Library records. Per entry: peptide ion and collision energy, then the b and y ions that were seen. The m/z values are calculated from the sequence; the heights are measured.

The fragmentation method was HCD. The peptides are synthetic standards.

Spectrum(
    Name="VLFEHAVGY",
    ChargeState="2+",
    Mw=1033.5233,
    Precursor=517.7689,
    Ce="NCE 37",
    mzs=[182.081, 213.160, 239.103, 313.668, 349.187, 360.228, 409.208, 489.271, 546.267, 626.330, 675.310, 697.367, 796.435, 822.378, 853.457, 935.462],
    intensities=[100, 58, 68, 2, 2, 4, 7, 3, 47, 27, 11, 69, 6, 31, 4, 12],
    annotation=["y1", "b2", "y2", "b5^2", "b6^2", "b3", "y4", "b4", "y5", "b5", "y6", "b6", "b7", "y7", "b8", "y8"]
)

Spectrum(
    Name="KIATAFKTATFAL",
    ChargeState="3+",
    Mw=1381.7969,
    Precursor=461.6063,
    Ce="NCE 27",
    mzs=[132.102, 203.139, 242.186, 313.223, 350.207, 414.271, 431.263, 466.782, 485.308, 517.306, 590.840, 626.358, 632.377, 760.472, 861.519, 932.556, 1033.604],
    intensities=[100, 30, 8, 10, 1, 7, 1, 5, 11, 15, 21, 13, 22, 8, 3, 5, 2],
    annotation=["y1", "y2", "b2", "b3", "y3", "b4", "b8^2", "b9^2", "b5", "b10^2", "b11^2", "b12^2", "b6", "b7", "b8", "b9", "b10"]
)

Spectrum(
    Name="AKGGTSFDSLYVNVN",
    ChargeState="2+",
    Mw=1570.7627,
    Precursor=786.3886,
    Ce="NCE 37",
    mzs=[133.061, 200.139, 232.129, 257.161, 314.182, 346.172, 415.230, 426.198, 445.241, 482.740, 502.262, 649.330, 764.357, 851.389, 964.473, 1127.537, 1226.605, 1340.648],
    intensities=[100, 20, 63, 2, 5, 12, 7, 5, 2, 2, 10, 15, 27, 32, 83, 51, 12, 10],
    annotation=["y1", "b2", "y2", "b3", "b4", "y3", "b5", "b9^2", "y4", "b10^2", "b6", "b7", "b8", "b9", "b10", "b11", "b12", "b13"]
)